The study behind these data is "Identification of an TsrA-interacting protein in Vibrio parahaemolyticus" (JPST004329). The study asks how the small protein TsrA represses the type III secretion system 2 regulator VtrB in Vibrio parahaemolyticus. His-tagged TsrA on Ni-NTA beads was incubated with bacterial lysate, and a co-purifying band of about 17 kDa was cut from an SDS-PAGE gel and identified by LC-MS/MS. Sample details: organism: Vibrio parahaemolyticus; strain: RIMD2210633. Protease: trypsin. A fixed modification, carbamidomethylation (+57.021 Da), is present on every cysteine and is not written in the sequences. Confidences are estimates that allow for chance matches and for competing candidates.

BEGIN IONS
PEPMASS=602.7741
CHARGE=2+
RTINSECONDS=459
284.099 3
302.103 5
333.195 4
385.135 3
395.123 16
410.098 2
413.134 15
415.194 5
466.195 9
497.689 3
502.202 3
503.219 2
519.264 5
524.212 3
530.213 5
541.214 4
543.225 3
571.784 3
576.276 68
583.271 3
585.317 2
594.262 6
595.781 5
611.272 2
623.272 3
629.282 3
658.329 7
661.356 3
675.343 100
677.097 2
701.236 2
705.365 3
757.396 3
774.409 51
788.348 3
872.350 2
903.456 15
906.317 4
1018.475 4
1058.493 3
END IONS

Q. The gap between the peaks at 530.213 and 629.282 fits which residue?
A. The step is 99.069; valine (V) has residue mass 99.068 and matches it.

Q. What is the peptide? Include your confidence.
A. EGDEVVGNETR
Confidence in the match: 0.99

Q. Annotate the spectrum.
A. 576.276 is y5, 675.343 is y6, 774.409 is y7, 903.456 is y8, 1018.475 is y9, 302.103 is b3, 530.213 is b5, 629.282 is b6, 757.396 is y7-NH3, 1058.493 is y10-NH3, 413.134 is b4-H2O, 611.272 is b6-H2O, 594.262 is precursor-NH3 2+